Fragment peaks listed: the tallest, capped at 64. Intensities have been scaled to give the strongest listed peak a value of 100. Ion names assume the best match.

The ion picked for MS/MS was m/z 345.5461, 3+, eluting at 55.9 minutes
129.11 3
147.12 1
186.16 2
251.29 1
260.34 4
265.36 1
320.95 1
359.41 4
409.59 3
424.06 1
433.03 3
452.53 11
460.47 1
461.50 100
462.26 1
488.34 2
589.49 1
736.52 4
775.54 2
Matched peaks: y1-H2O 129.11; y2 260.34; y3 359.41; y7++ 433.03; y8-H2O++ 452.53; y8++ 461.50; y4 488.34; y5 589.49; y6 736.52; b7 775.54
Proposed sequence: IGKFTEVLK (99%)
PTMs: none
Precursor mass error: -0.7 ppm
Bonds covered: 7 of 8
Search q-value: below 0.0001
Taxon: Bos taurus
Order not shown by the fragments: L8-K9

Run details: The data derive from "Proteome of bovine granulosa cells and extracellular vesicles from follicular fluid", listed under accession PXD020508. Species: Bos taurus. Sample details: material: follicular fluid extracellular vesicles; setting: small antral follicles 3-6 mm; extract: SDS-PAGE 10 bands, in-gel trypsin digest. The proteins underwent trypsin digestion. Run on LTQ Orbitrap Velos. Fragment masses are of low resolution, good to about 0.5 m/z.